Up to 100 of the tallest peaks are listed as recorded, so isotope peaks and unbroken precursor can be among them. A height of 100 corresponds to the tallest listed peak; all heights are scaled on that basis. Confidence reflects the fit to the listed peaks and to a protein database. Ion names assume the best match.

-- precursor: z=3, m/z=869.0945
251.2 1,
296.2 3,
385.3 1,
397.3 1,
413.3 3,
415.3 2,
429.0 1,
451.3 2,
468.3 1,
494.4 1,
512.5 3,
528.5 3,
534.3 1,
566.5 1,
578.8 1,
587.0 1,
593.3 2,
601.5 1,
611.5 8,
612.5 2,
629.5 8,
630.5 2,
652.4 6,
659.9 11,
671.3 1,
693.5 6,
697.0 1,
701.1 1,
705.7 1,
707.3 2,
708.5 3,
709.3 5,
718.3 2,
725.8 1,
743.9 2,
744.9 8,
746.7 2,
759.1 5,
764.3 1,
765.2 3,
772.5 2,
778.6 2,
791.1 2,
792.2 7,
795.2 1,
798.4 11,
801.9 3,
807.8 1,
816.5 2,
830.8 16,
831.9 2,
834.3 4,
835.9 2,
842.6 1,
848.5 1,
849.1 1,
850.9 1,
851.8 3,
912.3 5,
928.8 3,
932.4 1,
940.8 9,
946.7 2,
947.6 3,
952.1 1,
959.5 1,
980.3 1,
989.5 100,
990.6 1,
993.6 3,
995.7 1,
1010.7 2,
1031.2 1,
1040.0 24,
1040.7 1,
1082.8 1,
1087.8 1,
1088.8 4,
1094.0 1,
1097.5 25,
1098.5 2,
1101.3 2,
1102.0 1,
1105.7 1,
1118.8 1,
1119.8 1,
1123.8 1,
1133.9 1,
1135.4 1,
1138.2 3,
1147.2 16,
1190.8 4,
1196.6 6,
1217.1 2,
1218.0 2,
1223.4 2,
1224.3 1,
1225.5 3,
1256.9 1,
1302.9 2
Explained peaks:
- 296.2: b(3)-H2O
- 413.3: b(4)
- 451.3: y(1)
- 528.5: b(5)
- 629.5: b(6)
- 630.5: b(6) isotope
- 659.9: y(14) 3+
- 693.5: y(15) 3+
- 801.9: y(10) 2+
- 830.8: y(11) 2+
- 940.8: y(13) 2+
Candidate: LTVVDTPGYGDAINC[Carbamidomethyl]RDC[Carbamidomethyl]FK[TMTpro]
Match probability: 99%
Next best: none close
Chemical formula: C106[13C]7H178N28[15N]2O36S2
Calculated mass: 2604.2637 Da
Precursor error: -0.8 ppm
Matched intensity: 16%
Cleavages seen: 7 of 19
Protein match: Septin-2 (SEPTIN2, Q15019)
Measured neutral mass: 2604.262 Da
Order not fixed by the main ion series: L1-V4, G8-Y9, D11-F19

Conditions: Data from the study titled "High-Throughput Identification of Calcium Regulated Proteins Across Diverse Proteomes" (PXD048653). Sample from Homo sapiens. Recorded for this sample: strain: HEK293T; material: cell lysate, soluble fraction after heating; treatment: thermal gradient 42-62 °C (PISA). Enzyme used for proteolysis: trypsin. The spectra come from Orbitrap Eclipse, and fragmentation was by CID. Fragment masses are of low resolution, good to about 0.5 m/z.